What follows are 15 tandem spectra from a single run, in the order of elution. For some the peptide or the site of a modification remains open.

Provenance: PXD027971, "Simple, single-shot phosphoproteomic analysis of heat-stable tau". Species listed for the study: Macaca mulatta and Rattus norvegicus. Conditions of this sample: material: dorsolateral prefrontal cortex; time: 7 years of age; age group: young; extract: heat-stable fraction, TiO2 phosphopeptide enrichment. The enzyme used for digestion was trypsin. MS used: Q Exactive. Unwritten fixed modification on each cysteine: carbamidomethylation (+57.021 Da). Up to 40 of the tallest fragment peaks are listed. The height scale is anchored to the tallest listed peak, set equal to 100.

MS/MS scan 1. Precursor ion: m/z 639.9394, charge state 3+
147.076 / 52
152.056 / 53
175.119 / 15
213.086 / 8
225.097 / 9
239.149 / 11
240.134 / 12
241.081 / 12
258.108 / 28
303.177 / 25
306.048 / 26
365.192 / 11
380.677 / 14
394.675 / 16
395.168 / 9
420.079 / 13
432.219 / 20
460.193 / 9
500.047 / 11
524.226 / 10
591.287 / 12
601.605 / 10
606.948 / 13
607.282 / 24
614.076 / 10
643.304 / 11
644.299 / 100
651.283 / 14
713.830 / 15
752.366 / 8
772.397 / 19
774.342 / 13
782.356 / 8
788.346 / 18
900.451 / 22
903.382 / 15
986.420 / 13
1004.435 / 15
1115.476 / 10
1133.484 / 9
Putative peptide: S[Phospho]VSHGSNHMQKPDEQR with an M+1 precursor (confidence 65%); alternatively SVS[Phospho]HGSNHMQKPDEQR with an M+1 precursor (confidence 30%)
Peaks accounted for (first sequence):
175.119  y(1)
303.177  y(2)
432.219  y(3)
644.299  y(5)
772.397  y(6)
900.451  y(7)
713.830  y(12)²⁺
782.356  y(13)²⁺
651.283  b(7)-H3PO4
788.346  b(8)-H3PO4
394.675  b(8)-H3PO4²⁺
460.193  b(9)-H3PO4²⁺
524.226  b(10)-H3PO4²⁺
606.948  precursor-H3PO4³⁺
213.086  int PD
225.097  int SH
258.108  int EQ
607.282  precursor-H3PO4³⁺ isotope

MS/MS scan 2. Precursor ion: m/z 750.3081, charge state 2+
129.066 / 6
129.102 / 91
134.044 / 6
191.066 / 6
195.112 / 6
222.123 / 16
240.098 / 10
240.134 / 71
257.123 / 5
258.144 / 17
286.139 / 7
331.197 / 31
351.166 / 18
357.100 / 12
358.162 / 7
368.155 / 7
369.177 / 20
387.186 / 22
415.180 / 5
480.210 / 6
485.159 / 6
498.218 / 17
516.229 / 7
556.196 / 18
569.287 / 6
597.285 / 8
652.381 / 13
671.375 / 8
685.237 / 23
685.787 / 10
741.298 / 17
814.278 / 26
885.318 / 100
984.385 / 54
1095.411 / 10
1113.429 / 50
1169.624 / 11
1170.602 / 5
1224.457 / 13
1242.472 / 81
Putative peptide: not identified

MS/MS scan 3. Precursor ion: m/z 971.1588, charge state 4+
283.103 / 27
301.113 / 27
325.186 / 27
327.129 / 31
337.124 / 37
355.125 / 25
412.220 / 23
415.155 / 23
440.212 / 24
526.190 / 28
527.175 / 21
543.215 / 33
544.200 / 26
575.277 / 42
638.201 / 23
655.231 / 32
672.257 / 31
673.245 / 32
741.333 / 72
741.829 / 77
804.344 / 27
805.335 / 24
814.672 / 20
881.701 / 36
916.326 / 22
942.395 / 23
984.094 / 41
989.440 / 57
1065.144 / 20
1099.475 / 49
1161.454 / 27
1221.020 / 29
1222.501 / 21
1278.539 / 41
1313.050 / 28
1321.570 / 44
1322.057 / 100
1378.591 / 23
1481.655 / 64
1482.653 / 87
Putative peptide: DQGNQEQDPNISN[Deamidated]GEEEEEKEPGEVGTHNDNQEGK (confidence 55%); alternatively DQGNQ[Deamidated]EQDPNISNGEEEEEKEPGEVGTHNDNQEGK (confidence 15%); alternatively DQGNQEQDPNISNGEEEEEKEPGEVGTHNDNQEGK with an M+1 precursor (confidence 10%); alternatively DQGNQEQ[Deamidated]DPNISNGEEEEEKEPGEVGTHNDNQEGK (confidence 5%)
Peaks accounted for (first sequence):
575.277  y(5)
804.344  y(7)
1099.475  y(10)
1481.655  y(14)
741.333  y(14)²⁺
1221.020  y(22)²⁺
1278.539  y(23)²⁺
1322.057  y(24)²⁺
881.701  y(24)³⁺
1378.591  y(25)²⁺
942.395  y(34)⁴⁺
301.113  b(3)
415.155  b(4)
543.215  b(5)
672.257  b(6)
1313.050  y(24)-H2O²⁺
283.103  b(3)-H2O
526.190  b(5)-NH3
655.231  b(6)-NH3
1222.501  b(11)-NH3
325.186  int PNI
327.129  int DPN
412.220  int PNIS
440.212  int DPNI
741.829  y(14)²⁺ isotope
1482.653  y(14) isotope

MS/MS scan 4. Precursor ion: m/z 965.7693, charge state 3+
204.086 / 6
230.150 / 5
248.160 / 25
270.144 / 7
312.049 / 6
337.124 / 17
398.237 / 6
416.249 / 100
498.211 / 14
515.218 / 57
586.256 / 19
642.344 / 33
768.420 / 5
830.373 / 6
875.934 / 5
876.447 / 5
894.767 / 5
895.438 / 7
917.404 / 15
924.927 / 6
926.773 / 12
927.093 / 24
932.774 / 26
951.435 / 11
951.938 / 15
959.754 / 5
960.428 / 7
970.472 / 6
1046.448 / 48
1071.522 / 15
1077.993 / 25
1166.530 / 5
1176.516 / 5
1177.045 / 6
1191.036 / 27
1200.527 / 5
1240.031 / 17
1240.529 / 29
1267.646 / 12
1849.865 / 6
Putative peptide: RGEGDAPFSEPGTTNTQRPSS[Phospho]PEPATK with an M+1 precursor (confidence 75%); alternatively RGEGDAPFSEPGTTNTQRPS[Phospho]SPEPATK with an M+1 precursor (confidence 10%)
Peaks accounted for (first sequence):
248.160  y(2)
416.249  y(4)
642.344  y(6)
924.927  y(17)²⁺
515.218  b(5)
586.256  b(6)
830.373  b(8)
917.404  b(9)
1046.448  b(10)
1200.527  b(12)
951.435  b(18)²⁺
1240.031  b(23)²⁺
230.150  y(2)-H2O
398.237  y(4)-H2O
895.438  y(9)-H3PO4
875.934  y(17)-H3PO4²⁺
1077.993  b(21)-H3PO4²⁺
1191.036  b(23)-H3PO4²⁺
932.774  precursor-H3PO4³⁺
959.754  precursor-NH3³⁺
270.144  int PAT
951.938  b(18)²⁺ isotope
1240.529  b(23)²⁺ isotope

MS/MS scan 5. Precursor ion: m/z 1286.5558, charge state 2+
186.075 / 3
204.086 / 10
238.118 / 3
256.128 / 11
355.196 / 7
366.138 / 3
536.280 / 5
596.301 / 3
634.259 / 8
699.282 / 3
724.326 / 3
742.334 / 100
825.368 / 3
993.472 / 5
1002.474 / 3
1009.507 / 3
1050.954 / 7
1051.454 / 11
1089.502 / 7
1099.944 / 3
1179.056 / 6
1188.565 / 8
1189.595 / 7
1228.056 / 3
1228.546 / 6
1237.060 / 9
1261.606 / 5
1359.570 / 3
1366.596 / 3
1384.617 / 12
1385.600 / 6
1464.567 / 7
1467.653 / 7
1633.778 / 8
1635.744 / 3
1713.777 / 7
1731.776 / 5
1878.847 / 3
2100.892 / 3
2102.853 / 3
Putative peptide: ATTVPGS[Phospho]PSKTPEEVST[Phospho]PPEEDR with an M+1 precursor (confidence 55%); alternatively ATTVPGS[Phospho]PSKT[Phospho]PEEVSTPPEEDR with an M+1 precursor (confidence 15%); alternatively ATTVPGSPS[Phospho]KTPEEVST[Phospho]PPEEDR with an M+1 precursor (confidence 10%)
Peaks accounted for (first sequence):
742.334  y(6)
1464.567  y(12)
1099.944  y(19)²⁺
724.326  y(6)-H2O
825.368  y(7)-H3PO4
1366.596  y(12)-H3PO4
1467.653  y(13)-H3PO4
2100.892  y(19)-H3PO4
1050.954  y(19)-H3PO4²⁺
256.128  b(3)-H2O
355.196  b(4)-H2O
596.301  b(7)-H3PO4
1089.502  b(11)-H2O
1731.776  b(17)-H3PO4
1237.060  precursor-H3PO4²⁺
634.259  int PGS[Phospho]PSK
1051.454  y(19)-H3PO4²⁺ isotope

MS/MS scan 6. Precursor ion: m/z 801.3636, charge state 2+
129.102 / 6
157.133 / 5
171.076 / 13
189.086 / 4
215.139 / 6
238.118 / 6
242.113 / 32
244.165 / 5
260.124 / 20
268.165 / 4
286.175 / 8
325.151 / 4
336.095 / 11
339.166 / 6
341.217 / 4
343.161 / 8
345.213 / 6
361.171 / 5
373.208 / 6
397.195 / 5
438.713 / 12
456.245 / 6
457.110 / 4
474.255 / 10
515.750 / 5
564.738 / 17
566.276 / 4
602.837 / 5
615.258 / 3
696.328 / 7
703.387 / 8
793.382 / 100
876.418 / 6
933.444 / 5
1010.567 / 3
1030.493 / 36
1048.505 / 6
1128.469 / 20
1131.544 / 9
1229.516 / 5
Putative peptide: STAITPGT[Phospho]PPSYSSR (confidence 99%)
Modifications: phosphorylation on T8 | Chemical formula: C65H105N18O27P
Peaks accounted for:
696.328  y(6)
793.382  y(7)
397.195  y(7)²⁺
1128.469  y(10)
564.738  y(10)²⁺
1229.516  y(11)
615.258  y(11)²⁺
189.086  b(2)
260.124  b(3)
373.208  b(4)
474.255  b(5)
876.418  y(8)-H3PO4
438.713  y(8)-H3PO4²⁺
933.444  y(9)-H3PO4
1030.493  y(10)-H3PO4
515.750  y(10)-H3PO4²⁺
1131.544  y(11)-H3PO4
566.276  y(11)-H3PO4²⁺
171.076  b(2)-H2O
242.113  b(3)-H2O
456.245  b(5)-H2O
345.213  a(4)
215.139  int IT
268.165  int TAI-H2O
286.175  int TAI
336.095  int PGT[Phospho]

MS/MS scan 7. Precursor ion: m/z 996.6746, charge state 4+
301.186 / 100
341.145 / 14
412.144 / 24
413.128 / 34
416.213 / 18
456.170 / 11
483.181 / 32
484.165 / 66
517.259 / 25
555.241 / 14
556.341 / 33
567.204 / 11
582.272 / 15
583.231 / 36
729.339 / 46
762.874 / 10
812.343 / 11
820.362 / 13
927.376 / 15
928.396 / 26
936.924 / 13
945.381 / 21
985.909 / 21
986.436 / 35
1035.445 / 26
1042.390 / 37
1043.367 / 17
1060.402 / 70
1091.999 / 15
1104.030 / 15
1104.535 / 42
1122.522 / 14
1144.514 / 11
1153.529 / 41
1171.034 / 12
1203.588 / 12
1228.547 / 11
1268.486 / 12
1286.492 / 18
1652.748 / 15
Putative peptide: EDEKGGDVDDPENQNSALVDTDAS[Phospho]GGLTKESPDTN[Deamidated]GPK with an M+1 precursor (confidence 90%)
Modifications: phosphorylation on S24 and deamidation on N35 | Chemical formula: C157H249N44O75P
Peaks accounted for:
301.186  y(3)
416.213  y(4)
517.259  y(5)
729.339  y(7)
820.362  y(16)²⁺
928.396  y(18)²⁺
985.909  y(19)²⁺
1035.445  y(20)²⁺
1091.999  y(21)²⁺
1171.034  y(23)²⁺
945.381  b(9)
1060.402  b(10)
1286.492  b(12)
936.924  y(19)-H3PO4²⁺
812.343  b(8)-H2O
927.376  b(9)-H2O
1042.390  b(10)-H2O
1043.367  b(10)-NH3
1268.486  b(12)-H2O
341.145  int PEN
456.170  int DPEN
583.231  int PDTN[Deamidated]GP

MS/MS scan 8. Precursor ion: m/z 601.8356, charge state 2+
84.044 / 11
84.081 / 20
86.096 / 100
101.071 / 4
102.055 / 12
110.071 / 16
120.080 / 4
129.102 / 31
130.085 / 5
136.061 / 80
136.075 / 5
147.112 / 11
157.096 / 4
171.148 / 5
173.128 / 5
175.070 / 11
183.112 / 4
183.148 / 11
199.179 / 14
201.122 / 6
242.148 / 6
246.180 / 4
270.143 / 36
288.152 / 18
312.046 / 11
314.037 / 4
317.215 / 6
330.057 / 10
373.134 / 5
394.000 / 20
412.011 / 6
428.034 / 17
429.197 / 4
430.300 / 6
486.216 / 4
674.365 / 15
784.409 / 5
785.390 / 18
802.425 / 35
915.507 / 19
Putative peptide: SSLIQDEIAVK (confidence 99%)
Modifications: none | Chemical formula: C52H91N13O19
Peaks accounted for:
147.112  y(1)
246.180  y(2)
317.215  y(3)
430.300  y(4)
674.365  y(6)
802.425  y(7)
915.507  y(8)
175.070  b(2)
288.152  b(3)
129.102  y(1)-H2O
130.085  y(1)-NH3
784.409  y(7)-H2O
270.143  b(3)-H2O
173.128  int SL-CO
183.112  int SL-H2O
201.122  int SL
242.148  int IQ
373.134  int QDE
429.197  int DEIA
486.216  int IQDE
84.044  imm E-H2O
84.081  imm K-NH3
86.096  imm L/I
101.071  imm Q
102.055  imm E

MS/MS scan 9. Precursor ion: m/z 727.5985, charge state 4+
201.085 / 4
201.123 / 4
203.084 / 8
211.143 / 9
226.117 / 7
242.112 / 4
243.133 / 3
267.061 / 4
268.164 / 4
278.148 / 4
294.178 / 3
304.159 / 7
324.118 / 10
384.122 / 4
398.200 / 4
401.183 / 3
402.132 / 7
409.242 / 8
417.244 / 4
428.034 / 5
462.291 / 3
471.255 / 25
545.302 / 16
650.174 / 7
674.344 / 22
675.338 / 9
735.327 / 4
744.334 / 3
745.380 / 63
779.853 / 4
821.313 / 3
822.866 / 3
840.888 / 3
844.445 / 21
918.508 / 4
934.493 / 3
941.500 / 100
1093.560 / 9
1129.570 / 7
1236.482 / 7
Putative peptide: MAPTPIPTRS[Phospho]PSDSSTASTPVAEQIER with an M+1 precursor (confidence 45%); alternatively MAPTPIPTRSPSDS[Phospho]STASTPVAEQIER with an M+1 precursor (confidence 10%); alternatively MAPTPIPTRSPSDSS[Phospho]TASTPVAEQIER with an M+1 precursor (confidence 10%); alternatively MAPTPIPTRSPS[Phospho]DSSTASTPVAEQIER with an M+1 precursor (confidence 10%)
Peaks accounted for (first sequence):
304.159  y(2)
417.244  y(3)
545.302  y(4)
674.344  y(5)
745.380  y(6)
844.445  y(7)
941.500  y(8)
471.255  y(8)²⁺
1129.570  y(10)
203.084  b(2)
401.183  b(4)
201.085  int AE
211.143  int PI
243.133  int IE
268.164  int PVA
409.242  int PTPI

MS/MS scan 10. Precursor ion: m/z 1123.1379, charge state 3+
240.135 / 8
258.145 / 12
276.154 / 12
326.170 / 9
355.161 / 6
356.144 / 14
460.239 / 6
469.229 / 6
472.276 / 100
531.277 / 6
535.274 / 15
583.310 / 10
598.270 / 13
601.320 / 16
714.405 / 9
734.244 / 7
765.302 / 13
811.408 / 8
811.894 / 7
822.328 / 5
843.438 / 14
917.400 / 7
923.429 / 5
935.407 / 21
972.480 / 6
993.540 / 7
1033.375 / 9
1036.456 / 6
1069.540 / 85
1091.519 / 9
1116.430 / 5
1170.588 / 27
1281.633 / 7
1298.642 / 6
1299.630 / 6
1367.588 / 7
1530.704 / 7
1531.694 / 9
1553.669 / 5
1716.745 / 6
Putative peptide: PAES[Phospho]PDEGITTTEGEGECEQTPEELEPVEK (confidence 85%)
Modifications: phosphorylation on S4 | Chemical formula: C135H212N33O63PS
Peaks accounted for:
276.154  y(2)
472.276  y(4)
601.320  y(5)
714.405  y(6)
843.438  y(7)
972.480  y(8)
1069.540  y(9)
535.274  y(9)²⁺
1170.588  y(10)
1298.642  y(11)
1716.745  y(14)
258.145  y(2)-H2O
583.310  y(5)-H2O
1281.633  y(11)-NH3
765.302  b(8)-H3PO4
1367.588  b(14)-H3PO4
1553.669  b(16)-H3PO4
326.170  int EPV
356.144  int PEE
469.229  int PEEL
598.270  int PEELE

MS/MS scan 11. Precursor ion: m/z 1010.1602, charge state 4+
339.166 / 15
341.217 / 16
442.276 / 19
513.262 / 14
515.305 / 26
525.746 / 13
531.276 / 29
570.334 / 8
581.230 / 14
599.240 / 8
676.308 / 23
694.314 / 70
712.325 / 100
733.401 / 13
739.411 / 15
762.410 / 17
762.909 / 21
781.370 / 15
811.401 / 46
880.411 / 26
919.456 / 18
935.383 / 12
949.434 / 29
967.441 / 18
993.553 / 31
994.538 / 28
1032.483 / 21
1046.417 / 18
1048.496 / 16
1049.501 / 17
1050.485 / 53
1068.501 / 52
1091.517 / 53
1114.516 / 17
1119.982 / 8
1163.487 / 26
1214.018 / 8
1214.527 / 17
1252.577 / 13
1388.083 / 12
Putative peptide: none found

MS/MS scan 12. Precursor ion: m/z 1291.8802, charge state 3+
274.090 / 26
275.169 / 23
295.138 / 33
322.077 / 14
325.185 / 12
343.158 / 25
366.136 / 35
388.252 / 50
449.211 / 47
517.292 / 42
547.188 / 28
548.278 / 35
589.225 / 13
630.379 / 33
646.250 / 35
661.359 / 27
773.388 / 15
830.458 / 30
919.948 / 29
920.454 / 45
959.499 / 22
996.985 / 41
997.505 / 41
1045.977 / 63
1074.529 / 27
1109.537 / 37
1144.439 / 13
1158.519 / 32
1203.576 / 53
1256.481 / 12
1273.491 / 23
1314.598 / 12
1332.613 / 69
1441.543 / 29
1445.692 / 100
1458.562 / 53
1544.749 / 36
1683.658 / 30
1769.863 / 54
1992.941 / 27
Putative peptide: VENMDIS[Phospho]DEEEGGAPQPGS[Phospho]PQVLEEDEAELELQK with an M+2 precursor (confidence 99%)
Modifications: phosphorylation on S7 and phosphorylation on S19 | Chemical formula: C154H245N39O71P2S
Peaks accounted for:
275.169  y(2)
388.252  y(3)
517.292  y(4)
630.379  y(5)
830.458  y(7)
959.499  y(8)
1074.529  y(9)
1203.576  y(10)
1332.613  y(11)
1445.692  y(12)
1544.749  y(13)
1769.863  y(15)
1045.977  y(18)²⁺
1158.519  y(20)²⁺
343.158  b(3)
589.225  b(5)
1314.598  y(11)-H2O
919.948  y(16)-H3PO4²⁺
1992.941  y(18)-H3PO4
996.985  y(18)-H3PO4²⁺
1109.537  y(20)-H3PO4²⁺
1144.439  b(10)-H3PO4
1273.491  b(11)-H3PO4
1458.562  b(14)-H3PO4
1683.658  b(16)-H3PO4
322.077  int PGS[Phospho]
325.185  int PQV
547.188  int PQPGS[Phospho]
920.454  y(16)-H3PO4²⁺ isotope

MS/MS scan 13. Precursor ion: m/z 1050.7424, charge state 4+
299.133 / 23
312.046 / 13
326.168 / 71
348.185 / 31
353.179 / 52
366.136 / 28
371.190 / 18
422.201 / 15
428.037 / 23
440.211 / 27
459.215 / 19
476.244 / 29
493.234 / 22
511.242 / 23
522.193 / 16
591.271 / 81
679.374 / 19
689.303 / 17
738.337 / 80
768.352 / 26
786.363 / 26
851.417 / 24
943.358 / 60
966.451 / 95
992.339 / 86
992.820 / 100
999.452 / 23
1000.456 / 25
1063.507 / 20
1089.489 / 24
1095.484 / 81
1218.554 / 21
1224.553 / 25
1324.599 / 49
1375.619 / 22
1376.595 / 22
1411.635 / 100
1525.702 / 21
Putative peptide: EQLSAQELTECGLQIQKS[Phospho]PEPEVLSTQEDLFDQSNK with an M+1 precursor (confidence 80%); alternatively EQLSAQELT[Phospho]ECGLQIQKSPEPEVLSTQEDLFDQSNK with an M+1 precursor (confidence 10%)
Peaks accounted for (first sequence):
348.185  y(3)
476.244  y(4)
591.271  y(5)
738.337  y(6)
851.417  y(7)
966.451  y(8)
1095.484  y(9)
1324.599  y(11)
1411.635  y(12)
371.190  b(3)
786.363  b(7)
459.215  y(4)-NH3
353.179  b(3)-H2O
440.211  b(4)-H2O
511.242  b(5)-H2O
768.352  b(7)-H2O
326.168  int PEV
522.193  int KS[Phospho]PE

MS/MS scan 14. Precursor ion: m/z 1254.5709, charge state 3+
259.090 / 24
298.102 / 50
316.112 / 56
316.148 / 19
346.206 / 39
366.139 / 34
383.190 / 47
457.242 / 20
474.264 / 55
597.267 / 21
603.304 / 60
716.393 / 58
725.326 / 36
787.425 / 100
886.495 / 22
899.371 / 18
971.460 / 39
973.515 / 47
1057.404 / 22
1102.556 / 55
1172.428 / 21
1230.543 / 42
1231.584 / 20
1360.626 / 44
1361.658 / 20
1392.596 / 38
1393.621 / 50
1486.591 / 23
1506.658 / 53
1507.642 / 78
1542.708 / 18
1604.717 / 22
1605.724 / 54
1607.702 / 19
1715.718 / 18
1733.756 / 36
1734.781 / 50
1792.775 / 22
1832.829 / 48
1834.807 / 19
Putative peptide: VTSRGSNS[Phospho]GMDSNIDLTIVEDEEEESVALEQAQK with an M+1 precursor (confidence 30%); alternatively VTSRGS[Phospho]NSGMDSNIDLTIVEDEEEESVALEQAQK with an M+1 precursor (confidence 25%); alternatively VTS[Phospho]RGSNSGMDSNIDLTIVEDEEEESVALEQAQK with an M+1 precursor (confidence 25%); alternatively VT[Phospho]SRGSNSGMDSNIDLTIVEDEEEESVALEQAQK with an M+1 precursor (confidence 10%)
Peaks accounted for (first sequence):
346.206  y(3)
474.264  y(4)
603.304  y(5)
716.393  y(6)
787.425  y(7)
886.495  y(8)
973.515  y(9)
1102.556  y(10)
1604.717  y(14)
1733.756  y(15)
1832.829  y(16)
1057.404  b(10)
1172.428  b(11)
1486.591  b(14)
457.242  y(4)-NH3
899.371  b(17)-H2O²⁺
259.090  int EE
316.148  int ESV
1605.724  y(14) isotope

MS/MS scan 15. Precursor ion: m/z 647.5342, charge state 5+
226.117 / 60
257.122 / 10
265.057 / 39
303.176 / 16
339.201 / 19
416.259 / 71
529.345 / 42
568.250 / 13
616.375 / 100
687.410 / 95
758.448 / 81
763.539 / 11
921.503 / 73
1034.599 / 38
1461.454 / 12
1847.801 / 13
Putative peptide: TLPS[Phospho]PPPEEAHLPLAGQASPQLYAASLLQR with an M+1 precursor (confidence 45%); alternatively TLPSPPPEEAHLPLAGQAS[Phospho]PQLYAASLLQR with an M+1 precursor (confidence 40%)
Peaks accounted for (first sequence):
303.176  y(2)
416.259  y(3)
529.345  y(4)
616.375  y(5)
687.410  y(6)
758.448  y(7)
921.503  y(8)
1034.599  y(9)
226.117  int PQ
257.122  int AGQ
265.057  int PS[Phospho]
339.201  int PQL